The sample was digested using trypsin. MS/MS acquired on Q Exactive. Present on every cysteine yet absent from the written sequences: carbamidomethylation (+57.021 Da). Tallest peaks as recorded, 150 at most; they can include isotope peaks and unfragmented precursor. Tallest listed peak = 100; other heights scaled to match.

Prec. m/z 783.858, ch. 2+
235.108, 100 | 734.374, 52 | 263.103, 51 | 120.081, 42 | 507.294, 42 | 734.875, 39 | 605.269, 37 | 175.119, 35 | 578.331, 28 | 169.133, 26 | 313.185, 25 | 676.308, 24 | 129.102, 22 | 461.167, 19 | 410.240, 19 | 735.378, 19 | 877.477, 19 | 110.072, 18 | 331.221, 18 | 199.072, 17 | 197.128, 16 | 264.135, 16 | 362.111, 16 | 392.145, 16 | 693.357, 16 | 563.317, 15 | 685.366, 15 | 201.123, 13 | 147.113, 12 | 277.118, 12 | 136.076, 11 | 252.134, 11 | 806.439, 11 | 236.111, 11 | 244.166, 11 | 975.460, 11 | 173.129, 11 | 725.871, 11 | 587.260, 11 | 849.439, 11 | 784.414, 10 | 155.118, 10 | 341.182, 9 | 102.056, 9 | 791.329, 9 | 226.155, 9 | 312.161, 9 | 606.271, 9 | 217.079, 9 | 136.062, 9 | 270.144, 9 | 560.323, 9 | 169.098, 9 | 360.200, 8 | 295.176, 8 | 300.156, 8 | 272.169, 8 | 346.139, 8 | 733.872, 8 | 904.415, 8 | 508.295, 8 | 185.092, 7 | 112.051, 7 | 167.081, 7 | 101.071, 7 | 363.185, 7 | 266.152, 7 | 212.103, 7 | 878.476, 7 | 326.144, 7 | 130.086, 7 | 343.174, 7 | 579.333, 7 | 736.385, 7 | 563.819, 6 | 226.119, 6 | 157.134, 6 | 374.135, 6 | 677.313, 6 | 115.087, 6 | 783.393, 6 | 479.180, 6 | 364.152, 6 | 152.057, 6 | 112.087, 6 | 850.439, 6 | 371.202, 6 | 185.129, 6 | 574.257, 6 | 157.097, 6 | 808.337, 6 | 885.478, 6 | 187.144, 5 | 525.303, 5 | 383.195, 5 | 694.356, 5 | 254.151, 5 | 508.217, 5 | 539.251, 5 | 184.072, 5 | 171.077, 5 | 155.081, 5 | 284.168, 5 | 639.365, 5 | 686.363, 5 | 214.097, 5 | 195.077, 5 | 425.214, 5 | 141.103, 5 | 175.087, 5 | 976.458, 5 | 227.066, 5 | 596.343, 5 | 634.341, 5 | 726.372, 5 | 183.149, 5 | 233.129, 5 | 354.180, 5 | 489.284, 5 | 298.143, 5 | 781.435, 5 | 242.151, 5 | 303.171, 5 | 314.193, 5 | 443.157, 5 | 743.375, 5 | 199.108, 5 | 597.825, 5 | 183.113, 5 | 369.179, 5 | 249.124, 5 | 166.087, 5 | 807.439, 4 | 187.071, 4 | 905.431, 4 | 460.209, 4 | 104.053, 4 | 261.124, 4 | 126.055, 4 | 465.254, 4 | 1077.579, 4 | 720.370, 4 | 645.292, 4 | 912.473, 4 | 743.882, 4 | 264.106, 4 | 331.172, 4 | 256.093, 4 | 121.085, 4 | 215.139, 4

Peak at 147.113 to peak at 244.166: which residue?
Between the peaks lies a gap of 97.053, matching proline (P), for which the residue mass is 97.053.

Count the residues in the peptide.
Length: 14 residues.

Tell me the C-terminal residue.
Lysine, K.

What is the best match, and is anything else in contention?
DFESLALDAPPS[Phospho]PK
Chance of being right: 0.99
Other possibilities: none

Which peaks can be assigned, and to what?
147.113 (y1), 244.166 (y2), 508.217 (y4), 605.269 (y5), 676.308 (y6), 791.329 (y7), 904.415 (y8), 975.460 (y9), 263.103 (b2), 392.145 (b3), 479.180 (b4), 129.102 (y1-H2O), 130.086 (y1-NH3), 226.155 (y2-H2O), 313.185 (y3-H3PO4), 410.240 (y4-H3PO4), 507.294 (y5-H3PO4), 587.260 (y5-H2O), 578.331 (y6-H3PO4), 693.357 (y7-H3PO4), 806.439 (y8-H3PO4), 877.477 (y9-H3PO4), 374.135 (b3-H2O), 461.167 (b4-H2O), 574.257 (b5-H2O), 645.292 (b6-H2O), 235.108 (a2), 364.152 (a3), 141.103 (int(AP-CO)), 157.134 (int(LA-CO)), 169.098 (int(AP)), 173.129 (int(SL-CO)), 183.113 (int(SL-H2O)), 185.129 (int(LA)), 187.071 (int(DA)), 201.123 (int(SL)), 249.124 (int(FE-CO)), 266.152 (int(APP)), 277.118 (int(FE)), 300.156 (int(ALD)), 362.111 (int(PPS[Phospho])), 102.056 (immonium E), 120.081 (immonium F), 121.085 (immonium F 13C), 236.111 (a2 13C), 264.106 (b2 13C), 508.295 (y5-H3PO4 13C), 579.333 (y6-H3PO4 13C), 606.271 (y5 13C), 677.313 (y6 13C), 694.356 (y7-H3PO4 13C), 807.439 (y8-H3PO4 13C), 878.476 (y9-H3PO4 13C), 976.458 (y9 13C)

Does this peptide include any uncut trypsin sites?
It has none.

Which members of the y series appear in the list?
y1, y2, y4, y5, y6, y7, y8 and y9.